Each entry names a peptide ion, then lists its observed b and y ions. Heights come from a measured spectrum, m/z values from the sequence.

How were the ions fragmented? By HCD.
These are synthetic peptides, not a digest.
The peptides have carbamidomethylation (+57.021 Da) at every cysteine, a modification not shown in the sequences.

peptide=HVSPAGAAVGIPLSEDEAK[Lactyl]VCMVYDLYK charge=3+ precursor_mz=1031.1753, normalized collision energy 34
147.113/29 y1
310.176/6 y2
466.233/9 y7^2
549.278/14 b6
691.352/12 b8
701.350/11 y5
790.421/8 b9
847.442/17 b10
960.526/19 b11
1091.490/16 y8
1123.042/18 y18^2
1190.558/31 y9
1196.088/37 b23^2
1236.605/17 y21^2
1272.124/44 y22^2
1336.153/100 y24^2
1384.680/44 y25^2
1477.730/24 y27^2

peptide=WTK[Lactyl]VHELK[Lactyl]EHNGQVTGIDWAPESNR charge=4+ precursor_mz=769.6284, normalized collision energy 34
175.119/5 y1
242.131/1 b5^3
288.134/1 b2
289.162/1 y2
301.648/30 y5^2
337.167/2 y6^2
376.194/12 y3
488.250/5 b3
505.237/11 y4
535.267/2 b12^3
577.953/1 b13^3
587.319/3 b4
602.289/100 y5
637.298/1 y17^3
644.659/1 b15^3
648.335/2 b9^2
663.666/1 b16^3
673.326/19 y6
716.865/1 b10^2
724.378/3 b5
765.371/1 y14^2
773.886/3 b11^2
801.729/1 b19^3
802.397/3 b12^2
825.408/1 b20^3
853.420/4 b6
859.406/13 y7
866.426/19 b13^2
915.960/14 b14^2
966.484/6 b15^2
966.504/6 b7
974.433/9 y8
994.995/13 b16^2
1051.537/4 b17^2
1087.517/1 y9
1109.050/21 b18^2
1144.538/2 y10
1166.620/2 b8
1202.090/1 b19^2
1237.609/1 b20^2
1245.586/1 y11
1295.663/3 b9
1432.722/2 b10
1546.765/1 b11
1603.786/1 b12
1731.845/1 b13
1830.913/1 b14

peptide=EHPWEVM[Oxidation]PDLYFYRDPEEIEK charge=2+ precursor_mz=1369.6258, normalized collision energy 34
147.113/17 y1
267.109/100 b2
276.155/15 y2
364.162/32 b3
389.239/15 y3
518.282/12 y4
679.283/23 b5
744.377/51 y6
862.377/14 b13^2
1325.637/15 y10
1488.701/17 y11
1601.785/27 y12
1813.864/31 y14

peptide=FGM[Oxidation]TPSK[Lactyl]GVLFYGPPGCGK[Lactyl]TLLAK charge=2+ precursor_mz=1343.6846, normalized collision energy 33
147.113/11 y1
331.234/9 y3
352.133/14 b3
444.318/8 y4
453.180/8 b4
545.366/12 y5
802.503/11 y7
993.471/10 b9
1019.555/9 y9
1270.682/100 y12

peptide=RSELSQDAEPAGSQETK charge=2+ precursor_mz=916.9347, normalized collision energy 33
147.113/16 y1
248.160/22 y2
816.385/34 b7
817.405/46 y8
1016.464/100 b9
1017.485/25 y10
1184.554/24 b11

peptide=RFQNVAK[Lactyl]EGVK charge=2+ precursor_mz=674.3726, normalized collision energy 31
147.113/100 y1
246.181/23 y2
303.203/64 y3
304.177/4 b2
323.177/9 b5^2
432.235/27 b3
432.245/27 y4
523.275/6 b8^2
546.278/20 b4
551.786/16 b9^2
601.320/3 b10^2
632.361/13 y5
645.347/42 b5
703.398/16 y6
716.384/62 b6
802.467/6 y7
916.500/34 b7
916.510/34 y8
1045.542/59 b8
1102.564/58 b9
1201.632/56 b10

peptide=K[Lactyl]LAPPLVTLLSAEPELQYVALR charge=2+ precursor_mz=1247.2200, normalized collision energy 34
175.119/12 y1
288.203/3 y2
314.207/19 b2
359.240/8 y3
385.245/39 b3
458.309/4 y4
482.297/3 b4
579.350/4 b5
603.379/10 b11^2
692.434/8 b6
749.430/4 y6
791.503/12 b7
862.515/14 y7
892.550/8 b8
991.557/2 y8
1005.634/5 b9
1055.101/77 y19^2
1088.610/90 y9
1090.620/2 y20^2
1118.718/1 b10
1217.652/35 y10
1288.690/43 y11
1375.722/100 y12
1488.806/60 y13
1601.890/27 y14
1702.937/69 y15
1802.006/20 y16
1915.090/4 y17

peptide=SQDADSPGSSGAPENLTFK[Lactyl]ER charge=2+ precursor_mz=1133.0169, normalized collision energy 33
175.119/29 y1
216.098/18 b2
304.162/33 y2
331.125/22 b3
504.278/11 y3
651.346/9 y4
752.394/21 y5
831.410/15 y15^2
865.478/6 y6
979.521/10 y7
1205.616/100 y9
1276.653/11 y10
1333.675/26 y11
1420.707/27 y12
1507.739/11 y13
1564.760/16 y14
1661.813/48 y15

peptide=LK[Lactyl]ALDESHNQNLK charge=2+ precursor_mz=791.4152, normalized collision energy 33
147.113/23 y1
260.197/6 y2
314.207/100 b2
374.240/12 y3
385.245/92 b3
498.329/5 b4
502.298/10 y4
599.297/7 y10^2
604.799/7 b10^2
616.341/26 y5
634.815/19 y11^2
734.873/18 y12^2
753.400/17 y6
840.432/32 y7
969.475/25 y8
1080.532/6 b9
1084.502/43 y9
1197.586/42 y10
1268.623/96 y11
1322.634/7 b11

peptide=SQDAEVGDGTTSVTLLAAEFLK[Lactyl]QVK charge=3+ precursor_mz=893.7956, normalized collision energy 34
147.113/57 y1
216.098/44 b2
331.125/31 b3
374.240/51 y3
531.205/60 b5
574.356/81 y4
630.273/23 b6
687.440/21 y5
809.974/22 y14^2
834.508/56 y6
963.551/45 y7
1025.557/73 y19^2
1034.588/62 y8
1105.625/100 y9
1218.709/48 y10
1331.793/29 y11

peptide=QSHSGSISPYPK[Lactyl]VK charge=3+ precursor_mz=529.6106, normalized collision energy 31
147.113/7 y1
216.098/3 b2
246.181/2 y2
272.179/11 y4^2
292.625/4 b6^2
349.167/5 b7^2
353.157/3 b3
353.710/3 y5^2
392.683/5 b8^2
402.237/27 y6^2
440.189/2 b4
441.209/7 b9^2
445.753/5 y7^2
497.210/2 b5
543.350/100 y4
571.267/1 b11^2
584.242/18 b6
697.326/16 b7
706.413/16 y5
784.358/11 b8
803.466/45 y6
881.411/1 b9
890.498/8 y7